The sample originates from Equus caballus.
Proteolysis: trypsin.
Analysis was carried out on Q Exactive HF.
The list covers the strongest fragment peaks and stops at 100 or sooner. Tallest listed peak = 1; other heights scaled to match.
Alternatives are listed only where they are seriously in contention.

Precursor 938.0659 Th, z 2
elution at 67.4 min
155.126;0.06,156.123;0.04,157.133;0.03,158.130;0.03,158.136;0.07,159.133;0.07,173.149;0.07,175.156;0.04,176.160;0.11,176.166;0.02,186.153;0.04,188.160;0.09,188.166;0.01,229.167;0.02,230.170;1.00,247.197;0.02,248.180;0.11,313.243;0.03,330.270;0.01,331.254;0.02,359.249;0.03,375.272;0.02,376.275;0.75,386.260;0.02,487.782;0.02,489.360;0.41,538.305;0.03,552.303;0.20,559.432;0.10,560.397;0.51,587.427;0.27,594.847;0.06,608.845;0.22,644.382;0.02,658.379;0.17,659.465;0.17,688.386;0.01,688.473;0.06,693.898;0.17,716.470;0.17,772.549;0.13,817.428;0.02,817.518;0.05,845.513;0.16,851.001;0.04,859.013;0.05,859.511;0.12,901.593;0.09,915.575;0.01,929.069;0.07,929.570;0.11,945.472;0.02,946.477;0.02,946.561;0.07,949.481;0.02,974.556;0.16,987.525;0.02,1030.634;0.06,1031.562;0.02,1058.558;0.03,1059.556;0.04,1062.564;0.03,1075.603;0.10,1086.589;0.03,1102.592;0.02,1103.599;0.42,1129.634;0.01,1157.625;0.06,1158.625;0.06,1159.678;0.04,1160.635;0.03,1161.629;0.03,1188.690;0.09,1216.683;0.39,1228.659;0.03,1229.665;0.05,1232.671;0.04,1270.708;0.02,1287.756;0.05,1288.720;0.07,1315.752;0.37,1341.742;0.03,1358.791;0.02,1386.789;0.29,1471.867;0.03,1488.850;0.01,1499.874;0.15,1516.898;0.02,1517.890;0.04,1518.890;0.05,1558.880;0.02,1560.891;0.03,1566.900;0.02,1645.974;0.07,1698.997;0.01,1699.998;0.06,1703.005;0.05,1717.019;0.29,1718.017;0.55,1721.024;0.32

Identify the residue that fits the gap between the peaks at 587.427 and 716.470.
That is a gap of 129.043, so it matches glutamate (E) (residue mass 129.043).

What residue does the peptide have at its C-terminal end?
K, lysine.

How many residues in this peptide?
A total of 10 residues.

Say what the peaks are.
376.275 is y1 +K(+229.16), 489.360 is y2 +L, 560.397 is y3 +A, 659.465 is y4 +V, 772.549 is y5 +L, 901.593 is y6 +E, 1030.634 is y7 +E, 1159.678 is y8 +E, 1288.720 is y9 +E, 587.427 is b1 +(+229.16)-K(+229.16), 716.470 is b2 +E, 845.513 is b3 +E, 974.556 is b4 +E, 1103.599 is b5 +E, 552.303 is b5(2+), 1216.683 is b6 +L, 608.845 is b6(2+), 1315.752 is b7 +V, 658.379 is b7(2+), 1386.789 is b8 +A, 693.898 is b8(2+), 1499.874 is b9 +L, 359.249 is y1-17, 1270.708 is y9-18, 559.432 is a1, 688.473 is a2, 817.518 is a3, 946.561 is a4, 1075.603 is a5, 1188.690 is a6, 1287.756 is a7, 1358.791 is a8, 929.069 is parent-18(2+), 230.170 is intact tag, 929.570 is parent-18(2+) iso1

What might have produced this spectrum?
(+229.16)-K(+229.16)EEEELVALK(+229.16) [high, 99%]

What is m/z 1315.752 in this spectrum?
The peak at m/z 1315.752 comes from b7, that is, the first 7 residues (KEEEELV), charge 1+.

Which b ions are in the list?
b1, b2, b3, b4, b5, b6, b7, b8 and b9.

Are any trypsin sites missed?
1, after K1.